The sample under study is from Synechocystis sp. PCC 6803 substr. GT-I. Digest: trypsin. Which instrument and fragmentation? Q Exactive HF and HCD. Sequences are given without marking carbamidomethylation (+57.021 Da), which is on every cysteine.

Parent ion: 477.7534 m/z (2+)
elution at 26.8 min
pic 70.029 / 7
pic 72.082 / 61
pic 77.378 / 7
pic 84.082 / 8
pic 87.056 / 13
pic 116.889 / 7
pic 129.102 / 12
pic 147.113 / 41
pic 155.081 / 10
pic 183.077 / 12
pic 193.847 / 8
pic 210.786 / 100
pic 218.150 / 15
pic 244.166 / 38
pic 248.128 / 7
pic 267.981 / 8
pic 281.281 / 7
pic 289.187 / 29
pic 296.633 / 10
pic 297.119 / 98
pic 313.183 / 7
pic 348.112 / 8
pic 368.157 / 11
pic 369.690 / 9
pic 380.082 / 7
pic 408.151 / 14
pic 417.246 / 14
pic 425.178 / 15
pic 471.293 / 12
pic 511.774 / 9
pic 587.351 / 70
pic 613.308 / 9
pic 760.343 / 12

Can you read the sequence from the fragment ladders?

With m/z 477.7534 and charge 2+, the precursor has a neutral mass of 953.492 Da.

The y ladder begins at 19.018 (water plus a proton) and is read from the C-terminus:
y1 147.113: +128.095 = K
y2 218.150: +71.037 = A
y3 289.187: +71.037 = A
y4 417.246: +128.059 = Q
y6 587.351: +170.105 = perhaps A + V, or G + L/I (order unknown)
MH+ - last y ion: 367.15 = unidentified residues

The b ladder begins at 1.007 (a proton) and is read from the N-terminus:
b(n) 183.077: +182.070 = unidentified residues
b(n) 297.119: +114.042 = N
b(n) 368.157: +71.038 = A
b(n) 425.178: +57.021 = G

Between the cleavages of b 425.178 and y 417.246, by the precursor mass: 113.08 = L/I

Sequence with mass gaps: <182.070>NAGLQAAK. Any L could be I.

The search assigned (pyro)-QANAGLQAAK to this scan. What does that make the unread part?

- (pyro)-QA: calculated 182.069, observed 182.070
Total: 953.493 Da calculated, 953.492 Da from the precursor.

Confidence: near certain
Labelled peaks:
m/z 147.113: y1
m/z 218.150: y2
m/z 289.187: y3
m/z 417.246: y4
m/z 587.351: y6
m/z 183.077: b2
m/z 297.119: b3
m/z 368.157: b4
m/z 425.178: b5
m/z 129.102: y1-H2O
m/z 408.151: b5-NH3
m/z 155.081: a2
m/z 84.082: imm K-NH3
m/z 87.056: imm N